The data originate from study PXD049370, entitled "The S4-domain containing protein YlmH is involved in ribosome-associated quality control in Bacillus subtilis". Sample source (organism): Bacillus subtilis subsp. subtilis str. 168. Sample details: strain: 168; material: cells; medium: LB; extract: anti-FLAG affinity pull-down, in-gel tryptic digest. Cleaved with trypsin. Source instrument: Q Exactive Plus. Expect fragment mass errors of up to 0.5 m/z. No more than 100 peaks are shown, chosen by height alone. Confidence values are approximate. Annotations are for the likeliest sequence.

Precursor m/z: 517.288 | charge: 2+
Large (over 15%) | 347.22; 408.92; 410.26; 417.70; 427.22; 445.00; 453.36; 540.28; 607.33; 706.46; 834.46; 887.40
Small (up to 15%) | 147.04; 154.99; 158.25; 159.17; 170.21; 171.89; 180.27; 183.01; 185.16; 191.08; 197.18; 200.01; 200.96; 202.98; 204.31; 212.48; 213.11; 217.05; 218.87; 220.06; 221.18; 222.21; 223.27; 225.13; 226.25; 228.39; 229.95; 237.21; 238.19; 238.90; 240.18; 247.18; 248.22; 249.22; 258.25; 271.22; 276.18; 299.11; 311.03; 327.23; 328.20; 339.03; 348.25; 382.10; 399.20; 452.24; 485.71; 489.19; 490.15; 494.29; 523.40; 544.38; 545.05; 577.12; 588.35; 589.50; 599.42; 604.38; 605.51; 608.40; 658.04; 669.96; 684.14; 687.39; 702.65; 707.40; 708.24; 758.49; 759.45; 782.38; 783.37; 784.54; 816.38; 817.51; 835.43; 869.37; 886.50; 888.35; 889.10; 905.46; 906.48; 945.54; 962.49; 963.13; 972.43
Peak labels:
- y(2), 276.18
- y(3), 347.22
- y(4), 494.29
- y(5), 607.33
- y(6), 706.46
- y(7), 834.46
- y(7)++, 417.70
- y(8), 905.46
- y(8)++, 453.36
- y(9), 962.49
- b(3), 200.01
- b(4), 328.20
- b(5), 427.22
- b(6), 540.28
- b(7), 687.39
- b(8), 758.49
- b(9), 887.40
- y(2)-H2O, 258.25
- y(7)-NH3, 817.51
- b(5)-NH3, 410.26
- b(9)-H2O, 869.37
- a(5), 399.20
- y(5) 13C, 608.40
- y(6) 13C, 707.40
- b(8) 13C, 759.45
- y(7) 13C, 835.43
- b(9) 13C, 888.35
- y(8) 13C, 906.48
Matches:
  AGAQVIFAQ(+0.98)K: 99%
Chemical formula: C47H76N12O14
Calculated monoisotopic mass: 1032.5604 Da
Cleavages seen: 9 of 9
From protein: Ribonuclease J2 (rnjB, O31760)
Position in protein: 352-361
Protein's organism: Bacillus subtilis
Precursor neutral mass: 1032.561 Da